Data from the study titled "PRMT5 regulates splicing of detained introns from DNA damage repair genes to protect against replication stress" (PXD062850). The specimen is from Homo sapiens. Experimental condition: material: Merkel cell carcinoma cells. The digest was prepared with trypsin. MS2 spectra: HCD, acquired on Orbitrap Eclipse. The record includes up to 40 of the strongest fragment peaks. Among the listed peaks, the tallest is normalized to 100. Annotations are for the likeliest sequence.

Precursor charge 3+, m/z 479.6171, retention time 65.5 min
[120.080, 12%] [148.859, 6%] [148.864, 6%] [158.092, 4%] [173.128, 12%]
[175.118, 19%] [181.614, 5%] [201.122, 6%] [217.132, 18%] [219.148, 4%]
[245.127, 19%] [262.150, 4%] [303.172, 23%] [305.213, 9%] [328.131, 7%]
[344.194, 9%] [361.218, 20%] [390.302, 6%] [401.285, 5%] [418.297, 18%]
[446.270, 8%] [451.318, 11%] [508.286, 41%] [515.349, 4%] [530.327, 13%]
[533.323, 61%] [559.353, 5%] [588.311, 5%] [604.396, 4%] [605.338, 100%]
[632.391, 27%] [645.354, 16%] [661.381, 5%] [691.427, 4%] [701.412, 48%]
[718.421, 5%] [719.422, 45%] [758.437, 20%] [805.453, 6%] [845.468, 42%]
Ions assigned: y1 +R 175.118 | y2 +S 262.150 | y3 +V 361.218 | y4 +F 508.286 | y5 +P 605.338 | y5++ 303.172 | y6 +L 718.421 | y7 +S 805.453 | b1 +(tmtpro)-L 418.297 | b2 +D 533.323 | b3 +V 632.391 | b4 +S 719.422 | y1-NH3 158.092 | y2-NH3 245.127 | y3-NH3 344.194 | y5-NH3 588.311 | b4-H2O 701.412 | a1 390.302 | a3 604.396 | a4 691.427 | int(SL-CO) 173.128 | int(SL) 201.122 | imm. F 120.080 | tag ion 305.213
Top hit: (tmtpro)-LDVSLPFVSR
ID confidence: 99%
Molecular formula: C60[13C]7H110N14[15N]2O18 | Error: -4.5 ppm | Bonds covered: 9 of 9 | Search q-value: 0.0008 | From protein: Mediator of DNA damage checkpoint protein 1 (MDC1, Q14676) | Protein positions: 133-142 | Residues the ladder does not order: none